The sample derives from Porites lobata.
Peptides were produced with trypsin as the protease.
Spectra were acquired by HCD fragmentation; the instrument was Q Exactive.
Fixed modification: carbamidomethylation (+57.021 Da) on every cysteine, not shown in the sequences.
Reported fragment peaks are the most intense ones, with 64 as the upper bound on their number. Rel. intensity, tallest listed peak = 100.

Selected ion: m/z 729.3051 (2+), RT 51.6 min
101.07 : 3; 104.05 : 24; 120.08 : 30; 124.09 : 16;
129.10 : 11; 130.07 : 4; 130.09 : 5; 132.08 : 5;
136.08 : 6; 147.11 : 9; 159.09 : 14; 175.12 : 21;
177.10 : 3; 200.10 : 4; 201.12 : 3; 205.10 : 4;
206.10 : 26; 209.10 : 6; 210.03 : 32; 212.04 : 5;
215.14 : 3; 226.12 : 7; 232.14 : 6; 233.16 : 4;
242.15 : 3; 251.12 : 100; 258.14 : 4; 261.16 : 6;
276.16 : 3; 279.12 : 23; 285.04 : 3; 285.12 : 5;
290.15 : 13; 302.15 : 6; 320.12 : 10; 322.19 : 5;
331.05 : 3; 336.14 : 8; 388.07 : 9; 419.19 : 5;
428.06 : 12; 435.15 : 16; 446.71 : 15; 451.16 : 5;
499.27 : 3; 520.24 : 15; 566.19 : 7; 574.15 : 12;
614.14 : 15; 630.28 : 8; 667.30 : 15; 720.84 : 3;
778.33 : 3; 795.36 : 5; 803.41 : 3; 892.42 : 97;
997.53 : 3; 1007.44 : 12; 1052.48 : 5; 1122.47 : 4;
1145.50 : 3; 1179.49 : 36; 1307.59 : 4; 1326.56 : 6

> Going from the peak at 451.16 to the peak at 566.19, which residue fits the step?
The gap amounts to 115.03; the matching residue is aspartate (D) at residue mass 115.03.

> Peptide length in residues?
12 residues.

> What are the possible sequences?
MFGDDPQFTEDR - 99%

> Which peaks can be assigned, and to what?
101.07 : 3 [imm(Q)]; 104.05 : 24 [imm(M)]; 120.08 : 30 [imm(F)]; 124.09 : 16 [?];
129.10 : 11 [?]; 130.07 : 4 [?]; 130.09 : 5 [?]; 132.08 : 5 [?];
136.08 : 6 [?]; 147.11 : 9 [?]; 159.09 : 14 [?]; 175.12 : 21 [y1];
177.10 : 3 [FG-CO internal]; 200.10 : 4 [?]; 201.12 : 3 [?]; 205.10 : 4 [FG internal];
206.10 : 26 [?]; 209.10 : 6 [?]; 210.03 : 32 [?]; 212.04 : 5 [?];
215.14 : 3 [?]; 226.12 : 7 [PQ internal]; 232.14 : 6 [?]; 233.16 : 4 [?];
242.15 : 3 [?]; 251.12 : 100 [a2]; 258.14 : 4 [?]; 261.16 : 6 [?];
276.16 : 3 [?]; 279.12 : 23 [b2]; 285.04 : 3 [?]; 285.12 : 5 [?];
290.15 : 13 [y2]; 302.15 : 6 [?]; 320.12 : 10 [FGD internal]; 322.19 : 5 [?];
331.05 : 3 [?]; 336.14 : 8 [b3]; 388.07 : 9 [?]; 419.19 : 5 [y3];
428.06 : 12 [?]; 435.15 : 16 [FGDD internal]; 446.71 : 15 [y7++]; 451.16 : 5 [b4];
499.27 : 3 [?]; 520.24 : 15 [y4]; 566.19 : 7 [b5]; 574.15 : 12 [?];
614.14 : 15 [?]; 630.28 : 8 [?]; 667.30 : 15 [y5]; 720.84 : 3 [?];
778.33 : 3 [y6-NH3]; 795.36 : 5 [y6]; 803.41 : 3 [?]; 892.42 : 97 [y7];
997.53 : 3 [?]; 1007.44 : 12 [y8]; 1052.48 : 5 [?]; 1122.47 : 4 [y9];
1145.50 : 3 [?]; 1179.49 : 36 [y10]; 1307.59 : 4 [?]; 1326.56 : 6 [y11]